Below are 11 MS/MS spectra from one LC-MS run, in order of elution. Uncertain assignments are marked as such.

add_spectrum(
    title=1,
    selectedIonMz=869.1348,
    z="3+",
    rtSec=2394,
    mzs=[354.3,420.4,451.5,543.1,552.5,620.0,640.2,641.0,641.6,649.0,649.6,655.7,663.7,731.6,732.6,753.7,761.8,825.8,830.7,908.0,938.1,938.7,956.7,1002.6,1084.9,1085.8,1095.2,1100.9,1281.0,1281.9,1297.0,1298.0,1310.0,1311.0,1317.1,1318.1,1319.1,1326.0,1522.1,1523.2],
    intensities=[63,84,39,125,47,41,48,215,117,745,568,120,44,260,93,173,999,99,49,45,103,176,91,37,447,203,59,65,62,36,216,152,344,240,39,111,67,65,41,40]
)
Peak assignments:
451.5  y(1)+
552.5  y(2)+
830.7  y(4)+
1297.0  y(8)+
649.0  y(8)++
1522.1  y(11)+
761.8  y(11)++
825.8  y(12)++
938.1  y(14)++
731.6  b(4)+
956.7  b(6)+
1084.9  b(7)+
543.1  b(7)++
620.0  b(9)++
1310.0  b(10)+
655.7  b(10)++
732.6  b(4)+ isotope
1085.8  b(7)+ isotope
1298.0  y(8)+ isotope
1311.0  b(10)+ isotope
1523.2  y(11)+ isotope
Putative peptide: (tmtpro)-IGQQPQQPGAPP(ox)QQDYTK(tmtpro)
Assignment confidence: very weak, 15%
Lower-ranked matches: (tmtpro)-IGQQPQQPGAP(ox)PQQDYTK(tmtpro), very weak, 15%; (tmtpro)-IGQQPQQP(ox)GAPPQQDYTK(tmtpro), very weak, 5%

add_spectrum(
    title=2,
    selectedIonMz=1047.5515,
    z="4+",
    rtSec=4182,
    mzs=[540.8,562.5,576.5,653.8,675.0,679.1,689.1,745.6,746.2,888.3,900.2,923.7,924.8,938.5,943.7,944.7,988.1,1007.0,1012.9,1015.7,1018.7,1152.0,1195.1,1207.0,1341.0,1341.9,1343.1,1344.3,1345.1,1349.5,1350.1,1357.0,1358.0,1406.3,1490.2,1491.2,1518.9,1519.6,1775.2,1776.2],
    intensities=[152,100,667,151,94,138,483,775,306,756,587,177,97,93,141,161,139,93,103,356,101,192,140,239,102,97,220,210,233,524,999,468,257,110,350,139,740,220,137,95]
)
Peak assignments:
888.3  y(17)++
988.1  y(19)++
1195.1  y(23)++
1350.1  y(26)++
1406.3  y(27)++
1518.9  y(30)++
1152.0  b(5)+
576.5  b(5)++
653.8  b(7)++
689.1  b(8)++
1490.2  b(9)+
745.6  b(9)++
900.2  b(12)++
1207.0  b(18)++
944.7  b(22)+++
943.7  y(18)-H2O++
1341.0  y(26)-H2O++ or y(13)-NH3+
1491.2  b(9)+ isotope
Putative peptide: (tmtpro)-K(tmtpro)QNTAPGALPPDTLAEAQPPSHPPSFN(deam)GEGLEGPR
Assignment confidence: weak, 40%
Lower-ranked matches: (tmtpro)-K(tmtpro)QNTAPGALPPDTLAEAQ(deam)PPSHPPSFNGEGLEGPR, very weak, 15%

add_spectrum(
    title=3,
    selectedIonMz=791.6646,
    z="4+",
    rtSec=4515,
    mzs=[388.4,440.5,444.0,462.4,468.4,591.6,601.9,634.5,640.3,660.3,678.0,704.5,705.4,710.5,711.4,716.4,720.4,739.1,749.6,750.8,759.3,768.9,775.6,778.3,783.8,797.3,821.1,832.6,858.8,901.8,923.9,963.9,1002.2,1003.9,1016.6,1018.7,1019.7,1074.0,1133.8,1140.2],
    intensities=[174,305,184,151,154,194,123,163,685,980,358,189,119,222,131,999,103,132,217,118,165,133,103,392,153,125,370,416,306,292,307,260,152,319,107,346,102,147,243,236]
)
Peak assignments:
462.4  y(4)+
591.6  y(5)+
704.5  y(6)+
775.6  y(7)+
832.6  y(8)+
1018.7  y(9)+
1133.8  y(10)+
468.4  b(1)+
749.6  b(4)+
444.0  b(5)++
660.3  b(6)++
640.3  b(11)+++
678.0  b(12)+++
1074.0  b(13)++
778.3  b(14)+++
797.3  b(15)+++
821.1  b(16)+++
858.8  b(17)+++
963.9  b(20)+++
440.5  a(1)+
716.4  b(13)+++ or b(7)++
750.8  b(4)+ isotope
1019.7  y(9)+ isotope
Putative peptide: (tmtpro)-YPALHK(tmtpro)P(ox)ENQDIDWGALEGETR
Assignment confidence: weak, 50%
Lower-ranked matches: (tmtpro)-YPALH(ox)K(tmtpro)PENQDIDWGALEGETR, very weak, 20%

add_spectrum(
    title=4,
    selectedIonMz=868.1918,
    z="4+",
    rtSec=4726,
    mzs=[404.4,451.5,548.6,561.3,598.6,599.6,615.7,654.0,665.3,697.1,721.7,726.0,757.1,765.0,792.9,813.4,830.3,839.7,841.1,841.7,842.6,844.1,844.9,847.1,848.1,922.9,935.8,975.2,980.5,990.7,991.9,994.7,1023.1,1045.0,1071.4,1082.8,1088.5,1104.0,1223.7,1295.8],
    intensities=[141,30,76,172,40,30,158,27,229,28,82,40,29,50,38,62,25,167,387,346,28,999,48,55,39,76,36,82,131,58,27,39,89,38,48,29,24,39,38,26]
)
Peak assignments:
451.5  y(1)+
548.6  y(2)+
665.3  y(6)++
721.7  y(7)++
757.1  y(8)++
841.1  y(10)++
922.9  y(11)++
615.7  y(11)+++
980.5  y(12)++
654.0  y(12)+++
1045.0  y(13)++
1088.5  y(14)++
726.0  y(14)+++
404.4  b(1)+
1295.8  b(8)+
975.2  b(20)+++
1082.8  b(7)-H3PO4+
765.0  b(11)-H3PO4++
844.1  p-H3PO4++++
Putative peptide: (tmtpro)-VPS(ph)YDSFDSEDYPAALPNHK(tmtpro)PK(tmtpro)
Assignment confidence: weak, 55%
Lower-ranked matches: (tmtpro)-VPSYDS(ph)FDSEDYPAALPNHK(tmtpro)PK(tmtpro), very weak, 35%; (tmtpro)-VPSYDSFDS(ph)EDYPAALPNHK(tmtpro)PK(tmtpro), very weak, 10%

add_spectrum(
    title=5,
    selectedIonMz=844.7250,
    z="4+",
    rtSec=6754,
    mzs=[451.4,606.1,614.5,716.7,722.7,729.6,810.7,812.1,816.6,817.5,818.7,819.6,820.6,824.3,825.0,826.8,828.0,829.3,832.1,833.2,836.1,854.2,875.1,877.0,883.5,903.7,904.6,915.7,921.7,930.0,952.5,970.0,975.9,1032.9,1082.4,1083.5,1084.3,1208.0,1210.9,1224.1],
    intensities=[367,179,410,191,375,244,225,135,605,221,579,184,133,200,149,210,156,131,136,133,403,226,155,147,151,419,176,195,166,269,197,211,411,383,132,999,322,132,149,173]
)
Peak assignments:
451.4  y(1)+
614.5  y(2)+
729.6  y(3)+
816.6  y(4)+
1210.9  y(8)+
606.1  y(8)++
825.0  y(17)+++
903.7  b(5)+
1032.9  b(13)++
1083.5  b(14)++
1224.1  b(17)++
817.5  y(4)+ isotope
904.6  b(5)+ isotope
Putative peptide: (tmtpro)-EQVLEPMLNGTDK(tmtpro)TPALISDYK(tmtpro) with an M+1 precursor
Assignment confidence: moderate, 80%
Lower-ranked matches: (tmtpro)-EQVLEPMLN(deam)GTDK(tmtpro)TPALISDYK(tmtpro), very weak, 10%

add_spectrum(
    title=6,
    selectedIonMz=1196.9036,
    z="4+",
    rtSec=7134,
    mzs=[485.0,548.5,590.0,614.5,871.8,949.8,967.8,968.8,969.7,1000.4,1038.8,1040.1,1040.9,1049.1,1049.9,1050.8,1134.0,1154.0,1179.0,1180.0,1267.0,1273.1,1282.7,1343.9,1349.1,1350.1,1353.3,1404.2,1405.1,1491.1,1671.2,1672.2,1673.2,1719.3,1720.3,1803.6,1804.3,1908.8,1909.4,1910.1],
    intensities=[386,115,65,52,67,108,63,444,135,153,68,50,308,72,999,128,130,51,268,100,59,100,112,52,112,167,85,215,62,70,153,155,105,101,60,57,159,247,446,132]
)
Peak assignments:
548.5  y(2)+
871.8  y(5)+
968.8  y(6)+
485.0  y(6)++
1179.0  y(8)+
590.0  y(8)++
1040.1  y(17)++
1343.9  y(24)++
1049.9  b(16)++
1282.7  b(21)++
1404.2  b(24)++
1804.3  b(32)++
1909.4  b(34)++
969.7  y(6)+ isotope
1180.0  y(8)+ isotope
Putative peptide: (tmtpro)-EVEQPRPQDSN(deam)LSLTVPAPTVAATPQLVTSSSPLPPPEPK(tmtpro)
Assignment confidence: weak, 45%
Lower-ranked matches: (tmtpro)-EVEQPRPQ(deam)DSNLSLTVPAPTVAATPQLVTSSSPLPPPEPK(tmtpro), very weak, 20%; (tmtpro)-EVEQ(deam)PRPQDSNLSLTVPAPTVAATPQLVTSSSPLPPPEPK(tmtpro), very weak, 20%

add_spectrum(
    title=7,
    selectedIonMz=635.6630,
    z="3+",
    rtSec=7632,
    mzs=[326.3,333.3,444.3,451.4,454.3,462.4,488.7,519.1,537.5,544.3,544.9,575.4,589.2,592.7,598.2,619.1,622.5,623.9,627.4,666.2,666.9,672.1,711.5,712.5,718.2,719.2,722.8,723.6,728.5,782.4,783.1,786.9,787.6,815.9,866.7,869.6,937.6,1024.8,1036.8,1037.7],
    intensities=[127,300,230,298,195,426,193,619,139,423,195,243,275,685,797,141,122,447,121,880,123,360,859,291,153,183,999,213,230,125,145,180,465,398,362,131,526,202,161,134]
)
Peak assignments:
333.3  y(3)+
462.4  y(4)+
575.4  y(5)+
869.6  y(7)+
598.2  y(10)++
711.5  b(4)+
454.3  b(6)++
519.1  b(7)++
592.7  b(8)++
666.2  b(9)++
722.8  b(10)++
786.9  b(11)++
815.9  b(12)++
444.3  y(4)-H2O+
712.5  b(4)+ isotope
Putative peptide: (tmtpro)-N(deam)GYAPVEFFLEGTR
Assignment confidence: strong, 85%
Lower-ranked matches: none close
Bond coverage: 8 of 13
Order taken from the database: N1-A4, P5-V6, T13-R14

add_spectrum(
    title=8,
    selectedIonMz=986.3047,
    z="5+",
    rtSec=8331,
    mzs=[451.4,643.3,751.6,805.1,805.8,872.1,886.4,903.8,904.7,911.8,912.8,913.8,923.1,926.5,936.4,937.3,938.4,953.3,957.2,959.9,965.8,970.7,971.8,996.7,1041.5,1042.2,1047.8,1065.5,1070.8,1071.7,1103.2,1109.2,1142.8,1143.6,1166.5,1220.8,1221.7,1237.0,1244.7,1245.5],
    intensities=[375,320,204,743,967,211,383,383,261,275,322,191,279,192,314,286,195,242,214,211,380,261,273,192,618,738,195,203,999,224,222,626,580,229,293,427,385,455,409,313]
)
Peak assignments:
451.4  y(1)+
903.8  y(5)+
643.3  y(8)++
805.1  y(11)++
912.8  y(13)++
1220.8  b(8)+
751.6  b(11)++
1041.5  y(26)+++ or y(16)++
904.7  y(5)+ isotope
1221.7  b(8)+ isotope
Putative peptide: (tmtpro)-SPGVEWEMPLATDSPTSDPTEVVN(deam)GISSQPQVPFHPNLQK(tmtpro) with an M+2 precursor
Assignment confidence: weak, 40%
Lower-ranked matches: (tmtpro)-SPGVEWEMPLATDSPTSDPTEVVNGISSQPQVPFHPN(deam)LQK(tmtpro) with an M+2 precursor, very weak, 5%; (tmtpro)-SPGVEWEMPLATDSPTSDPTEVVNGISSQ(deam)PQVPFHPNLQK(tmtpro) with an M+2 precursor, very weak, 5%

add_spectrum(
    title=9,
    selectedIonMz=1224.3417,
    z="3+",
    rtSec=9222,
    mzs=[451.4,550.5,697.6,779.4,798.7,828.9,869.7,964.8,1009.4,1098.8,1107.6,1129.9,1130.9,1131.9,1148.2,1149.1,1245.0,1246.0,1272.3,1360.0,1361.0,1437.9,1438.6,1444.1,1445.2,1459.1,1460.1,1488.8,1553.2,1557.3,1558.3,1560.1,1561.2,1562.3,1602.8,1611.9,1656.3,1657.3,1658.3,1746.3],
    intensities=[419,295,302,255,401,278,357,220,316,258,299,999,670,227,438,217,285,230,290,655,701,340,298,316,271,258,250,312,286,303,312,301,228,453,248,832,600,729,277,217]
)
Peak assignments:
451.4  y(1)+
550.5  y(2)+
697.6  y(3)+
798.7  y(4)+
869.7  y(5)+
1129.9  y(7)+
1245.0  y(8)+
1360.0  y(9)+
1459.1  y(10)+
1560.1  y(11)+
1444.1  b(10)+
1557.3  b(11)+
779.4  b(11)++
1656.3  b(12)+
828.9  b(12)++
1107.6  b(18)++
1130.9  y(7)+ isotope
1246.0  y(8)+ isotope
1361.0  y(9)+ isotope
1445.2  b(10)+ isotope
1460.1  y(10)+ isotope
1558.3  b(11)+ isotope
1561.2  y(11)+ isotope
Putative peptide: NIILEEGK(tmtpro)EILVGDVGQTVDDPYATFVK(tmtpro)
Assignment confidence: strong, 90%
Lower-ranked matches: none close
Bond coverage: 13 of 27
Order taken from the database: N1-I10, G13-Q17, P22-Y23

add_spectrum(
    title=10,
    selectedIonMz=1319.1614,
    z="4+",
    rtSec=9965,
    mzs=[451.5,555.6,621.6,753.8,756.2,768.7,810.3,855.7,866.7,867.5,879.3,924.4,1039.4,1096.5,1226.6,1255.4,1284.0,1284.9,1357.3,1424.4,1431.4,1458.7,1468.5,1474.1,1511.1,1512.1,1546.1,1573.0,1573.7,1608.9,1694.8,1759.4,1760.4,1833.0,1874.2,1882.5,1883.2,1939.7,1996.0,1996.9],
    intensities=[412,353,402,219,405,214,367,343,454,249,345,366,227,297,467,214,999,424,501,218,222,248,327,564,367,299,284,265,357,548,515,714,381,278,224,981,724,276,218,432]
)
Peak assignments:
451.5  y(1)+
621.6  y(3)+
768.7  y(4)+
855.7  y(5)+
1226.6  y(8)+
1284.0  y(9)+
1511.1  y(11)+
756.2  y(11)++
879.3  y(13)++
555.6  b(5)++
753.8  b(9)++
810.3  b(10)++
866.7  b(11)++
924.4  b(12)++
1039.4  b(14)++
1096.5  b(15)++
1357.3  b(19)++
1458.7  b(21)++
1573.7  b(23)++
1694.8  b(25)++
1759.4  b(26)++
1833.0  b(27)++
1882.5  b(28)++
1939.7  b(29)++
1996.0  b(30)++
1284.9  y(9)+ isotope
1512.1  y(11)+ isotope
Putative peptide: (tmtpro)-TASIK(tmtpro)PEVALLDTQ(deam)DMENM(ox)SDDDGWEFVNLGDQQSFGIK(tmtpro)
Assignment confidence: very weak, 35%
Lower-ranked matches: (tmtpro)-TASIK(tmtpro)PEVALLDTQ(deam)DM(ox)ENMSDDDGWEFVNLGDQQSFGIK(tmtpro), very weak, 25%; (tmtpro)-TASIK(tmtpro)PEVALLDTQDMEN(deam)M(ox)SDDDGWEFVNLGDQQSFGIK(tmtpro), very weak, 15%

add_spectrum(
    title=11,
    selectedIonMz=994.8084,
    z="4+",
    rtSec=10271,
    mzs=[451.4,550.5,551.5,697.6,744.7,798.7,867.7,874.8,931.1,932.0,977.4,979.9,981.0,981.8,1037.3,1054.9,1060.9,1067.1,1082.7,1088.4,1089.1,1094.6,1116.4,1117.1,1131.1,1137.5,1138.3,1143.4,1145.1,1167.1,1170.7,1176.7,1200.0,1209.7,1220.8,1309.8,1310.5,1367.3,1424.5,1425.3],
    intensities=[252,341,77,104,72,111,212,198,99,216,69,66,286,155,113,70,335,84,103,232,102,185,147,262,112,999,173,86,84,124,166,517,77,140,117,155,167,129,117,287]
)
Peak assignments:
451.4  y(1)+
550.5  y(2)+
697.6  y(3)+
798.7  y(4)+
979.9  y(15)++
932.0  b(11)++
981.0  b(12)++
1067.1  b(14)++
1117.1  b(15)++
1145.1  b(16)++
1209.7  b(17)++
1367.3  b(20)++
1424.5  b(21)++
551.5  y(2)+ isotope
Putative peptide: (tmtpro)-N(deam)IILEEGK(tmtpro)EILVGDVGQTVDDPYATFVK(tmtpro)
Assignment confidence: moderate, 75%
Lower-ranked matches: none close

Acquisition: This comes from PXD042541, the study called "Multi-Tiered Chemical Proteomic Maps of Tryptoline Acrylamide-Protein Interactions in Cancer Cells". The sample was obtained from Homo sapiens. The study maps protein targets of stereochemically defined, alkyne-tagged tryptoline acrylamide electrophiles (stereoprobes) in human cancer cells. It combines protein-directed and cysteine-directed activity-based protein profiling of compound-treated cells. Each run appears to combine several compound treatments in one multiplexed sample. Recorded for this sample: strain: Ramos; material: cells. Enzyme used for proteolysis: trypsin. The fragmentation method was CID. Low-resolution MS/MS; allow 0.5 m/z on fragment masses.